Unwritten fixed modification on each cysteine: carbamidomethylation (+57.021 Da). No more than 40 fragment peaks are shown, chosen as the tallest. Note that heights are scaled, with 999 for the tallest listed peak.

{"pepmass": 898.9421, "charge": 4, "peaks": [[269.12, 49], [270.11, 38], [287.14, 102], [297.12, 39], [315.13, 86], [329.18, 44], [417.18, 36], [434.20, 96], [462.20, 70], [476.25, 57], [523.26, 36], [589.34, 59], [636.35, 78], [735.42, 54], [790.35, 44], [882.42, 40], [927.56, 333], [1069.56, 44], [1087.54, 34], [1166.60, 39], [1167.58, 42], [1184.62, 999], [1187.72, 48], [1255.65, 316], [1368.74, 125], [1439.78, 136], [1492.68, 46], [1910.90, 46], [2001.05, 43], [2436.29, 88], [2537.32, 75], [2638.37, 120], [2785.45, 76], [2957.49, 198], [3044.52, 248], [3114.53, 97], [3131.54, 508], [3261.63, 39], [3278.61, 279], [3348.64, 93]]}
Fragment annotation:
y4+ 523.26
y5+ 636.35
y6+ 735.42
y10+ 1184.62
y11+ 1255.65
y12+ 1368.74
y13+ 1439.78
y18+ 2001.05
y19++ 1069.56
y22+ 2436.29
y23+ 2537.32
y24+ 2638.37
y25+ 2785.45
y27+ 2957.49
y28+ 3044.52
y29+ 3131.54
y30+ 3278.61
b4+ 315.13
b5+ 462.20
y10-H2O+ 1166.60
y10-NH3+ 1167.58
y29-NH3+ 3114.53
y30-NH3+ 3261.63
b4-H2O+ 297.12
a4+ 287.14
a5+ 434.20
Assignment: GN(+0.98)AAFSSGDFTTAINHFTEAIALAPTNHVLFSNR
Match confidence: fairly high, 95%
Modifications: deamidation on N2
Molecular formula: C160H238N44O51
Precursor mass error: +0.3 ppm
Bonds covered: 17 of 33
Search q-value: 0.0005

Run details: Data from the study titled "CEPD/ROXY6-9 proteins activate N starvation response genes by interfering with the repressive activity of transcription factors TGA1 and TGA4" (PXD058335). Species sampled: Arabidopsis thaliana. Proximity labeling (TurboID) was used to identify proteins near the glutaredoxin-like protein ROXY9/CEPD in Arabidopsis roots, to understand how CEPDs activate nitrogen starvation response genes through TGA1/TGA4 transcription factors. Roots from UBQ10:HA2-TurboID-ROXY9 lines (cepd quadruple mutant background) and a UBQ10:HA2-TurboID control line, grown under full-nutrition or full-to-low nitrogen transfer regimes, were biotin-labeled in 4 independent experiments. Conditions of this sample: strain: Col-0; material: root; treatment: biotin 150 µM, 1 h; extract: streptavidin pull-down of biotinylated proteins. For digestion, trypsin was used. Source instrument: Q Exactive HF. These are deconvoluted peaks, so an ion of higher charge, the precursor included, can appear at its 1+ m/z.